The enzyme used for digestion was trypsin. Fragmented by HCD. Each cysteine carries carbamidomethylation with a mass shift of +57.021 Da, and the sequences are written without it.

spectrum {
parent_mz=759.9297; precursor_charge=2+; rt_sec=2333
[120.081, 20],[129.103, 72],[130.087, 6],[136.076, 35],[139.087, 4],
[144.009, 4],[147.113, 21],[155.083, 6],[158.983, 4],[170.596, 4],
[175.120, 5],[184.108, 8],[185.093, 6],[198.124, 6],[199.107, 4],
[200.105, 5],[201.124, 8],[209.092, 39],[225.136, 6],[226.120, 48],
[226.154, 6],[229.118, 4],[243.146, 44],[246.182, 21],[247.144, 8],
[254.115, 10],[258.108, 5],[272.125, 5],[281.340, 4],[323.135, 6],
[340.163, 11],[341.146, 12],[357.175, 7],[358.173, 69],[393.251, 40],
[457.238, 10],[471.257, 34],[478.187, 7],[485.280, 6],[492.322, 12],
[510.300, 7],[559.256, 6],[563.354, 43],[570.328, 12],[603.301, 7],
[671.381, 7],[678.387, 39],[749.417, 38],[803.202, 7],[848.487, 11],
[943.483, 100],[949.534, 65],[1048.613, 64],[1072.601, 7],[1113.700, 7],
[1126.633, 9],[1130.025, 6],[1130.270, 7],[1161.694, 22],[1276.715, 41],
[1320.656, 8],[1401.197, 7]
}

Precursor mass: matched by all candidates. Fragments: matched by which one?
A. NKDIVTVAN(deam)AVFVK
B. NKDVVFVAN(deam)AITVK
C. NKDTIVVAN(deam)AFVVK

Best fit: A

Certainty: near certain, 99%
Peaks accounted for: immonium F = 120.081 | y1-H2O = 129.103 | y1-NH3 = 130.087 | y1 = 147.113 | internal VT = 201.124 | b2-H2O = 225.136 | b2-NH3 = 226.120 | internal DI = 229.118 | b2 = 243.146 | y2 = 246.182 | internal VF = 247.144 | internal AN(deam)A = 258.108 | b3-H2O = 340.163 | b3-NH3 = 341.146 | internal VAN(deam)A = 357.175 | b3 = 358.173 | y3 = 393.251 | b4 = 471.257 | y4 = 492.322 | y5 = 563.354 | b5 = 570.328 | b6 = 671.381 | y6 = 678.387 | y7 = 749.417 | y8 = 848.487 | y9 = 949.534 | y10 = 1048.613 | y11 = 1161.694 | y12 = 1276.715